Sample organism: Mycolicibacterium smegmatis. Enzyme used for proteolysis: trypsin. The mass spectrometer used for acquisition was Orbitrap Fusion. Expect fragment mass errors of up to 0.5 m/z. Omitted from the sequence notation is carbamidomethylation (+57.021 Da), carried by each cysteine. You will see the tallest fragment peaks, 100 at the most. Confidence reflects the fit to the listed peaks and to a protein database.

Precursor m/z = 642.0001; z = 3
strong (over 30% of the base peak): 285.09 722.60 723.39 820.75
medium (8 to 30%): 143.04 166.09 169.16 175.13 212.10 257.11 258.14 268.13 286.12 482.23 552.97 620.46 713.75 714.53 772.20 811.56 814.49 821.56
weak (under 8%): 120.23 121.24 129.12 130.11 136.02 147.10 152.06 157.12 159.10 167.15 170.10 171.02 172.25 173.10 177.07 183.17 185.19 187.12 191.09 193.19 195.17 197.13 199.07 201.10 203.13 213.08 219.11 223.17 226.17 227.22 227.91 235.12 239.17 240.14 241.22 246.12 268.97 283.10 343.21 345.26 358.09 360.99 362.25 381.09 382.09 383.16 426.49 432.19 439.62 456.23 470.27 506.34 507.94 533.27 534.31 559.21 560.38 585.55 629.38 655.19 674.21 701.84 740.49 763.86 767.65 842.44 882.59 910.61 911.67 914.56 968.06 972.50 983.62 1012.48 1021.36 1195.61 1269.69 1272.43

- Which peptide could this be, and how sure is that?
  FHPVPGGMLETAENLRR 0.99

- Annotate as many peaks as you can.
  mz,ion
820.75,y15++
722.60,y13++
285.09,b2
268.13,b2-NH3
257.11,a2
166.09,y2++
175.13,y1
713.75,y13-H2O++ or y13-NH3++
482.23,y13+++
811.56,y15-H2O++
772.20,y14++
143.04,b2++